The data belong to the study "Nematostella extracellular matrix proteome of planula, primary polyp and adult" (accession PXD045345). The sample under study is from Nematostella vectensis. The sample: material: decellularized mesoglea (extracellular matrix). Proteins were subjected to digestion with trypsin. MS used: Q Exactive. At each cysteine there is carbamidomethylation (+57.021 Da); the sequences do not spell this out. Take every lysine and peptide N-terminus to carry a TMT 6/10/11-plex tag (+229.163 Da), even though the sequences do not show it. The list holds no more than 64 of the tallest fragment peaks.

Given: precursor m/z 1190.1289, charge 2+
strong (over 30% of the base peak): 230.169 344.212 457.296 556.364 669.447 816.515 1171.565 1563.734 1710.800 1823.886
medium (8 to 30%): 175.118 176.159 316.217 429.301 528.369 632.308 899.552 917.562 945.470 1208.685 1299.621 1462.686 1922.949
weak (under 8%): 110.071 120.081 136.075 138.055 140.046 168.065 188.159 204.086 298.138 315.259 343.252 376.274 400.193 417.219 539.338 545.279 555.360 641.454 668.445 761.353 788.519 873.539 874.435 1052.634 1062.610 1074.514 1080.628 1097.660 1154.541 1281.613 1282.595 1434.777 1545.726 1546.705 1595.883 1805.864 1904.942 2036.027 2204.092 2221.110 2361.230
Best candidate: NLVLFTYQPEAIESQGGQR
ID confidence: near certain, 99%
Formula: C103[13C]4H168N27[15N]O33
Mass error: -0.0 ppm
Cleavages seen: 16 of 18
Protein match: Cleavage and polyadenylation specificity factor subunit 1 (NEMVEDRAFT_v1g191927, A7SP44)
Taxon: Nematostella vectensis
Precursor neutral mass: 2378.243 Da
Matched peaks: 175.118: y1, 417.219: y4, 545.279: y5, 632.308: y6, 761.353: y7, 874.435: y8, 945.470: y9, 1074.514: y10, 1171.565: y11, 1299.621: y12, 1462.686: y13, 1563.734: y14, 1710.800: y15, 1823.886: y16, 1922.949: y17, 2036.027: y18, 344.212: b1, 457.296: b2, 556.364: b3, 669.447: b4, 816.515: b5, 917.562: b6, 1080.628: b7, 1208.685: b8, 1434.777: b10, 400.193: y4-NH3, 1154.541: y11-NH3, 1281.613: y12-H2O, 1282.595: y12-NH3, 1545.726: y14-H2O, 1546.705: y14-NH3, 1805.864: y16-H2O, 1904.942: y17-H2O, 539.338: b3-NH3, 899.552: b6-H2O, 1062.610: b7-H2O, 316.217: a1, 429.301: a2, 528.369: a3, 641.454: a4, 788.519: a5, 1052.634: a7, 298.138: internal PEA, 120.081: immonium F, 136.075: immonium Y, 230.169: whole tag